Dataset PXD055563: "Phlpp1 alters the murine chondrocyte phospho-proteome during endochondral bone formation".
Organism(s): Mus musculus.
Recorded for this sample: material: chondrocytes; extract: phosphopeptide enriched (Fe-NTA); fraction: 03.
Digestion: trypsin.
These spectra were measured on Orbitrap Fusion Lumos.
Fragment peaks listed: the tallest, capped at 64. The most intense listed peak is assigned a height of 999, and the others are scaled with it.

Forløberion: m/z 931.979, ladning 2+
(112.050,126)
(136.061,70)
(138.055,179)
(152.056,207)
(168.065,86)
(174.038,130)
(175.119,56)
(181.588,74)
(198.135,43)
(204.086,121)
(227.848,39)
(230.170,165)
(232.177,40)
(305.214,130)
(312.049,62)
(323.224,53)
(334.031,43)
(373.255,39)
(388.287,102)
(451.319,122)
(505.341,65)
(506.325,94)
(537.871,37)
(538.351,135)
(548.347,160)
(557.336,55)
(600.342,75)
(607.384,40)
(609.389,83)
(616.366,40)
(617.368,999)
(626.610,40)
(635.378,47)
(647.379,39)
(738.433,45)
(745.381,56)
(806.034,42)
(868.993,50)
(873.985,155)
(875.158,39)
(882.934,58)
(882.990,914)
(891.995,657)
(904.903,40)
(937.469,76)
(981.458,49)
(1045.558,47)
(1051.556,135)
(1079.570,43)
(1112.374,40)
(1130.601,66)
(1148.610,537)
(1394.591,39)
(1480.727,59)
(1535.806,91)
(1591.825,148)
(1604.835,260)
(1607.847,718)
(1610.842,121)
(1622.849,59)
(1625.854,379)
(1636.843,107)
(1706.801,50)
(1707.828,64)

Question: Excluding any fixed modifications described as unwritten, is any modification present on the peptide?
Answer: Yes. Mods: a TMTpro tag on the N-terminus, phosphorylation on S3 and a TMTpro tag on K11.

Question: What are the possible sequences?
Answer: (+304.21)-SRS(+79.97)PPSEEASK(+304.21)
Probability: 95%

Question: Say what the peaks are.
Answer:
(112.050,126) ?
(136.061,70) ?
(138.055,179) ?
(152.056,207) ?
(168.065,86) ?
(174.038,130) ?
(175.119,56) ?
(181.588,74) ?
(198.135,43) ?
(204.086,121) ?
(227.848,39) ?
(230.170,165) ?
(232.177,40) ?
(305.214,130) whole tag
(312.049,62) ?
(323.224,53) ?
(334.031,43) ?
(373.255,39) ?
(388.287,102) ?
(451.319,122) y1
(505.341,65) ?
(506.325,94) ?
(537.871,37) ?
(538.351,135) y2
(548.347,160) b2
(557.336,55) ?
(600.342,75) ?
(607.384,40) ?
(609.389,83) y3
(616.366,40) ?
(617.368,999) b3-H3PO4
(626.610,40) ?
(635.378,47) ?
(647.379,39) ?
(738.433,45) y4
(745.381,56) ?
(806.034,42) ?
(868.993,50) ?
(873.985,155) ?
(875.158,39) ?
(882.934,58) ?
(882.990,914) p-H3PO4^2
(891.995,657) ?
(904.903,40) ?
(937.469,76) ?
(981.458,49) ?
(1045.558,47) ?
(1051.556,135) y7
(1079.570,43) ?
(1112.374,40) ?
(1130.601,66) y8-H2O
(1148.610,537) y8
(1394.591,39) ?
(1480.727,59) ?
(1535.806,91) ?
(1591.825,148) ?
(1604.835,260) ?
(1607.847,718) ?
(1610.842,121) ?
(1622.849,59) ?
(1625.854,379) ?
(1636.843,107) ?
(1706.801,50) ?
(1707.828,64) ?